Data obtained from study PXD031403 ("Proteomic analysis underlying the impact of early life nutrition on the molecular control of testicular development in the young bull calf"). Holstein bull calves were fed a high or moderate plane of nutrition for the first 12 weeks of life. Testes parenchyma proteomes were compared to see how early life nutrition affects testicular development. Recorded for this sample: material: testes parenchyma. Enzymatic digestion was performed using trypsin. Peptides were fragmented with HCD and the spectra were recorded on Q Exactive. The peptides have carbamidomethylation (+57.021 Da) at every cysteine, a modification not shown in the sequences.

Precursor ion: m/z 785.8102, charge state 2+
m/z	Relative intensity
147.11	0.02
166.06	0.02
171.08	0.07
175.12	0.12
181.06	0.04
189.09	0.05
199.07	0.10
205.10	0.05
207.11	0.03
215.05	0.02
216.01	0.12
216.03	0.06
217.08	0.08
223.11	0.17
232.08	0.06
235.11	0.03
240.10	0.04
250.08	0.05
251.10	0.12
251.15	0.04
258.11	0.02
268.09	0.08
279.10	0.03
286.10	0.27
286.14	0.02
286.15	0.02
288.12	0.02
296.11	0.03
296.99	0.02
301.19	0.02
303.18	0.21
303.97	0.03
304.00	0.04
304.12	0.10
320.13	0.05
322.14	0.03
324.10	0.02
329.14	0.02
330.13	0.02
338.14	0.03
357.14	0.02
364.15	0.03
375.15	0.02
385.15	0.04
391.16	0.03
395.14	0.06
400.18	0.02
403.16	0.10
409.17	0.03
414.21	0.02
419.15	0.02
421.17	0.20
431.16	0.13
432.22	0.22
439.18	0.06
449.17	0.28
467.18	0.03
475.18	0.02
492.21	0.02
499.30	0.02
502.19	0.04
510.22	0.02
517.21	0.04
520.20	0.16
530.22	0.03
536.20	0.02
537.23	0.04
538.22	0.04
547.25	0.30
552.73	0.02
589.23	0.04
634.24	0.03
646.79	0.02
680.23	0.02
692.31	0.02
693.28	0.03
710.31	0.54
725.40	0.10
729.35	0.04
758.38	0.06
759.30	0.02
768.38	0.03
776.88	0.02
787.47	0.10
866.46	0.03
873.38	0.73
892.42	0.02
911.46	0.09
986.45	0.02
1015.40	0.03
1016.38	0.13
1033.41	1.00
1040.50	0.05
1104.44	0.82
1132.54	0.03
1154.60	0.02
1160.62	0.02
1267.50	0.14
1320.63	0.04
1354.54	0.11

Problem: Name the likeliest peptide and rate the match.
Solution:
  ESSYACYYDEQR: 0.99

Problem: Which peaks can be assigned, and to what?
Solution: 175.12 [y1] | 303.18 [y2] | 432.22 [y3] | 547.25 [y4] | 710.31 [y5] | 873.38 [y6] | 1033.41 [y7] | 517.21 [y7(2+)] | 1104.44 [y8] | 552.73 [y8(2+)] | 1267.50 [y9] | 1354.54 [y10] | 217.08 [b2] | 467.18 [b4] | 538.22 [b5] | 286.15 [y2-17] | 414.21 [y3-18] | 530.22 [y4-17] | 692.31 [y5-18] | 693.28 [y5-17] | 1015.40 [y7-18] | 1016.38 [y7-17] | 199.07 [b2-18] | 286.10 [b3-18] | 449.17 [b4-18] | 520.20 [b5-18] | 680.23 [b6-18] | 189.09 [a2] | 439.18 [a4] | 510.22 [a5] | 207.11 [int. YA-28] | 223.11 [int. SY-28] | 232.08 [int. AC] | 235.11 [int. YA] | 240.10 [int. EQ-18] | 251.10 [int. SY] | 258.11 [int. EQ] | 279.10 [int. YD] | 296.11 [int. CY-28] | 320.13 [int. SSY-18] | 324.10 [int. CY] | 338.14 [int. SSY] | 395.14 [int. YAC] | 409.17 [int. SSYA] | 536.20 [int. YDEQ]

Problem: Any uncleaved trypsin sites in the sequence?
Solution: None present.

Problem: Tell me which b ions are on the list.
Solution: b2, b4 and b5.

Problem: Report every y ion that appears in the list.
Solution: y1, y2, y3, y4, y5, y6, y7, y8, y9 and y10.